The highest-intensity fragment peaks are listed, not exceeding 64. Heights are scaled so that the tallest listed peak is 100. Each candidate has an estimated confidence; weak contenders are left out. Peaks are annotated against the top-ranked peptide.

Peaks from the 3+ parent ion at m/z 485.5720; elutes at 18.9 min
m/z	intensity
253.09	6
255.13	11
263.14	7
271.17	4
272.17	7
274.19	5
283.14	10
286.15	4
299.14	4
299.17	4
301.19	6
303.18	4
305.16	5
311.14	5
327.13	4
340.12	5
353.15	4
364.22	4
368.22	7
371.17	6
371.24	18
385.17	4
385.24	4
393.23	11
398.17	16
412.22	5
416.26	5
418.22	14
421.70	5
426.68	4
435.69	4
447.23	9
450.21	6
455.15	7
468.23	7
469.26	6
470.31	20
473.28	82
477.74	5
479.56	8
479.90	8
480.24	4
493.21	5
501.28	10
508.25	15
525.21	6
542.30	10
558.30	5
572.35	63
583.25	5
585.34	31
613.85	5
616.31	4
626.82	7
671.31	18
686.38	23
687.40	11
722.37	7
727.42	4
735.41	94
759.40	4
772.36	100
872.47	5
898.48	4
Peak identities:
- y2, 272.17
- b3, 340.12
- y3, 371.24
- b6++, 385.17
- y10+++, 418.22
- b7-H2O++, 426.68
- b7++, 435.69
- y11+++, 447.23
- b4, 455.15
- y4, 470.31
- p-H2O+++, 479.56
- p-NH3+++, 479.90
- b8++, 493.21
- y9++, 558.30
- b5, 583.25
- y5, 585.34
- y10++, 626.82
- y6, 686.38
- y7, 872.47
Top candidate: DSHDKWTDVVRP
Conf.: almost certain
Monoisotopic mass: 1453.6950 Da; Explained intensity: 24%; Bond coverage: 10 of 11; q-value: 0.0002; Species: Myxococcus xanthus; Termini: one end was not made by the enzyme; Order not fixed by the main ion series: R11-P12

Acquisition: The sample was taken from Myxococcus xanthus DK 1622. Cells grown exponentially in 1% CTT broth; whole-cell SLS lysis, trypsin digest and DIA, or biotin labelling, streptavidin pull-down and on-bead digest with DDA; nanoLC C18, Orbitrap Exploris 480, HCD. Conditions of this sample: strain: DK1622 background; material: cells. Proteolytic enzyme: trypsin. Acquisition: HCD on Orbitrap Exploris 480.